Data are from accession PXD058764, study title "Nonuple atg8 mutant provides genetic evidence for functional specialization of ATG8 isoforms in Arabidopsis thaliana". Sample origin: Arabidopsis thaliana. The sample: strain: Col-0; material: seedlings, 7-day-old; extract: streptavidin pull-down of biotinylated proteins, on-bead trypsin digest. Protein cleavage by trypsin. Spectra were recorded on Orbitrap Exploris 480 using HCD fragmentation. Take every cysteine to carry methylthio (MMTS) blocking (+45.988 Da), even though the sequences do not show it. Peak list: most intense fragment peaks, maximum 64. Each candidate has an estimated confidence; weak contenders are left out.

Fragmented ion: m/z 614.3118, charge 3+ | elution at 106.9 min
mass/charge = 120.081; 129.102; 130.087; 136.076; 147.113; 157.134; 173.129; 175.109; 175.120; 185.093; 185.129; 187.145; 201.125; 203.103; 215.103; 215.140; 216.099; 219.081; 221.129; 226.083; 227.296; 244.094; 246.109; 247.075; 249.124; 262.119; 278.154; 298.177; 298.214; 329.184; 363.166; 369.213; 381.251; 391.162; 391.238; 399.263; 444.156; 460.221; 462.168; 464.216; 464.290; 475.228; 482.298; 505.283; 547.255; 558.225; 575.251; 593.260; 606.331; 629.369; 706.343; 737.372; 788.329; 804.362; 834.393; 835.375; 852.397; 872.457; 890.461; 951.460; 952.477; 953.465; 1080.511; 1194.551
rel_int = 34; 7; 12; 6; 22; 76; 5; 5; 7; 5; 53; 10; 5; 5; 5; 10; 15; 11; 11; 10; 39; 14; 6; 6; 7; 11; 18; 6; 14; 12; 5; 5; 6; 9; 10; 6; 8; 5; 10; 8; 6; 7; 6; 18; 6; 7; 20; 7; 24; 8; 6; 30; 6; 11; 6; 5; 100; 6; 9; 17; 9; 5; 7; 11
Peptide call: ALLTTFNEVDMTNLMK, near certain
Monoisotopic mass: 1839.9111 Da; Precursor error: +1.4 ppm; Matched intensity: 79%; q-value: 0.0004
Interpreted peaks:
120.081,immonium F
129.102,y1-H2O
130.087,y1-NH3
147.113,y1
157.134,a2
175.109,int(TT-CO)
185.093,int(TT-H2O)
185.129,b2
187.145,int(LT-CO)
203.103,int(TT)
215.103,int(VD)
215.140,int(LT)
216.099,int(TN)
219.081,int(DM-CO)
221.129,int(TF-CO)
226.083,int(NE-H2O)
244.094,int(NE)
247.075,int(DM)
249.124,int(TF)
262.119,int(FN)
278.154,y2
298.214,b3
329.184,int(TNL)
363.166,int(TFN)
381.251,b4-H2O
391.162,int(FNE)
391.238,y3
399.263,b4
460.221,int(MTNL)
462.168,int(DMTN)
464.216,int(TTFN)
482.298,b5-H2O
505.283,y4
606.331,y5
629.369,b6-H2O
737.372,y6
834.393,y7-H2O
835.375,y7-NH3
852.397,y7
872.457,b8-H2O
890.461,b8
951.460,y8
1080.511,y9
1194.551,y10